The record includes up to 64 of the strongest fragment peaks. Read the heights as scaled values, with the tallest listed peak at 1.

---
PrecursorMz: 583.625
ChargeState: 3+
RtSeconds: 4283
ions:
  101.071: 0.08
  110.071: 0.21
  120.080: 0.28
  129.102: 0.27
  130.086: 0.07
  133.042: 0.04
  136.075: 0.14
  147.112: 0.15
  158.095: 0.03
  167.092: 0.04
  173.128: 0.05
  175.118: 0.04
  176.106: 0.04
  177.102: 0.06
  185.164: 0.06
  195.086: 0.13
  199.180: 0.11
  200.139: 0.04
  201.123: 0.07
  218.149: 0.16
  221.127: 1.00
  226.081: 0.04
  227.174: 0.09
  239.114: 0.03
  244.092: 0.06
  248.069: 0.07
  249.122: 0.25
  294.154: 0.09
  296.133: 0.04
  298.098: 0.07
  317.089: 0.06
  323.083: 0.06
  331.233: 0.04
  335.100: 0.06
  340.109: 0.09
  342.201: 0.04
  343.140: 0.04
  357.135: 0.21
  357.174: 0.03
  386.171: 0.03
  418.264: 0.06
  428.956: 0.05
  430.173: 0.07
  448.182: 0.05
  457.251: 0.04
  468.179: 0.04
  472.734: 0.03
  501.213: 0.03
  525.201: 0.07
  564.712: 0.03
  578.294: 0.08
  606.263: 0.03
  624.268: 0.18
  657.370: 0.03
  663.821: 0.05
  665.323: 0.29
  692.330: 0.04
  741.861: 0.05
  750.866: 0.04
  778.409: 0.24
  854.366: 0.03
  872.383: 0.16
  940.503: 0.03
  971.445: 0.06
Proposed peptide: TFVGHTNDVLSC(+57.02)SIAK
Confidence in the match: high
Chemical formula: C75H121N21O25S
Theoretical neutral mass: 1747.8563 Da
Bond coverage: 9 of 15
Protein: Small ribosomal subunit protein RACK1 (DASC09_035280, A0AAV5QN41)
Location: 102-117
Measured neutral mass: 1747.853 Da
Order not fixed by the main ion series: T1-F2, V3-D8
Fragment matches:
ion	m/z
y1	147.11
y2	218.15
y3	331.23
y4	418.26
y5	578.29
y6	665.32
y7	778.41
y14++	750.87
b2	249.12
b8	872.38
b9	971.45
y1-H2O	129.10
y1-NH3	130.09
y2-H2O	200.14
y2-NH3	201.12
y12-H2O++	663.82
y13-H2O++	692.33
y14-H2O++	741.86
b8-H2O	854.37
a2	221.13
int(GH-CO)	167.09
int(GH)	195.09
int(HT)	239.11
int(SC(+57.02))	248.07
int(VGH)	294.15
int(GHT)	296.13
int(SC(+57.02)S-H2O)	317.09
int(SC(+57.02)S)	335.10
int(LSC(+57.02)S)	448.18
int(HTND)	468.18
H immonium	110.07
F immonium	120.08
C(cam) immonium	133.04

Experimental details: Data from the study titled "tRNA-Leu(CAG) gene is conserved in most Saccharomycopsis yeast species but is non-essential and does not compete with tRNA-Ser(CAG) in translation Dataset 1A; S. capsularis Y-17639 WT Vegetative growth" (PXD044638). Species: Saccharomycopsis capsularis. Recorded for this sample: strain: NRRL Y-17639; genotype: wild type; material: cells; medium: YPD agar; time: vegetative growth, 3 days. Peptides were generated by digestion with trypsin. Fragmentation was carried out by HCD, with Q Exactive as the instrument.